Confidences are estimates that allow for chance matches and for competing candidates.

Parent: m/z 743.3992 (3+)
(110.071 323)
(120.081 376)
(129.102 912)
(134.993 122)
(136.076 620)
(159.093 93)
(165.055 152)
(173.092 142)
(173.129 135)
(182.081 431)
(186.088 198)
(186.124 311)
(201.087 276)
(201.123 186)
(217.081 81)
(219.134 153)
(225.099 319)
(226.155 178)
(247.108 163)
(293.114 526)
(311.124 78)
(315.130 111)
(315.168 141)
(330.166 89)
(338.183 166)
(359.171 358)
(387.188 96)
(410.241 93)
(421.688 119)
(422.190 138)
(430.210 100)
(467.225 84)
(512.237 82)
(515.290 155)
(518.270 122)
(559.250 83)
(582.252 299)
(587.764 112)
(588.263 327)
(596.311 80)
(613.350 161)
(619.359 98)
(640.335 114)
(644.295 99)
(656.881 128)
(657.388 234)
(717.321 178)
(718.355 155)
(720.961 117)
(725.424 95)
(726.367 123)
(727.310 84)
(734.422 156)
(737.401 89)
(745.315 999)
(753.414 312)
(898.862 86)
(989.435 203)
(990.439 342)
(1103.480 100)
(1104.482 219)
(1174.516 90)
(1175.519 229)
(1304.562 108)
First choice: KPGEEVIPKDENGKILFDTV
Probability correct: 0.60
Precursor neutral mass: 2227.176 Da
Fragment assignments: 219.134 [y2], 226.155 [b2], 640.335 [b6], 753.414 [b7], 201.123 [y2-18], 725.424 [a7], 737.401 [precursor-18^3+], 120.081 [imm. F]
Looks chimeric with: SHLEDYPFNAEY/2 at m/z 742.82, with 182.081 [y1], 225.099 [b2], 311.124 [y2], 338.183 [b3], 467.225 [b4], 582.252 [b5], 745.315 [b6], 989.435 [b8], 1103.480 [b9], 1174.516 [b10]

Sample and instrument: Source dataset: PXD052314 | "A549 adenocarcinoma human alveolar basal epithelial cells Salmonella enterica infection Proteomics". The study's record names Escherichia coli and Homo sapiens. No protease was used to prepare these peptides. The instrument in this experiment was Orbitrap Exploris 480; ions were fragmented by HCD.